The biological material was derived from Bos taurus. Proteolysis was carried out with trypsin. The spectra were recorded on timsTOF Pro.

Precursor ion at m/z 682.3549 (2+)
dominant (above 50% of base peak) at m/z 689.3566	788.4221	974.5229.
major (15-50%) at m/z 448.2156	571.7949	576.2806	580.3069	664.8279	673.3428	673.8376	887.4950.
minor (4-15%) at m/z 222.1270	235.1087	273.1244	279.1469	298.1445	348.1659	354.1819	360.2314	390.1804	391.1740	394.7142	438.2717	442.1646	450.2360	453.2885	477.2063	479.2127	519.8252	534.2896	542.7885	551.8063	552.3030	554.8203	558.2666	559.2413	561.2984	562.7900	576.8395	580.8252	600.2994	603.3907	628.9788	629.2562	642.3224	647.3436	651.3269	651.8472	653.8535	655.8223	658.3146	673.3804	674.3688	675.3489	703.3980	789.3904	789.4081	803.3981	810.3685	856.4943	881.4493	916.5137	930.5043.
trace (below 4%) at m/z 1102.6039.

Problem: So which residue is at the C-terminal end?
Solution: Arginine, i.e. R.

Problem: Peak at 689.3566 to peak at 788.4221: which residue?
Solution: The step is 99.0655; valine (V) has residue mass 99.0684 and matches it.

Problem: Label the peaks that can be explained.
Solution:
* 448.2156 = y4
* 561.2984 = y5
* 689.3566 = y6
* 788.4221 = y7
* 394.7142 = y7++
* 887.4950 = y8
* 974.5229 = y9
* 1102.6039 = y10
* 551.8063 = y10++
* 580.3069 = y11++
* 653.8535 = y12++
* 390.1804 = b4
* 477.2063 = b5
* 576.2806 = b6
* 675.3489 = b7
* 803.3981 = b8
* 542.7885 = y10-H2O++
* 571.7949 = y11-NH3++
* 558.2666 = b6-H2O
* 559.2413 = b6-NH3
* 658.3146 = b7-NH3
* 673.3428 = p-H2O++
* 673.8376 = p-NH3++
* 552.3030 = y10++ isotope

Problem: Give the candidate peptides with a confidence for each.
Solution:
1) GFGQSVVQIQ[Deamidated]GSR - strong

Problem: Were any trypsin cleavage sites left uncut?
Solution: Zero.

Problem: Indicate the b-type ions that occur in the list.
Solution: b4, b5, b6, b7 and b8.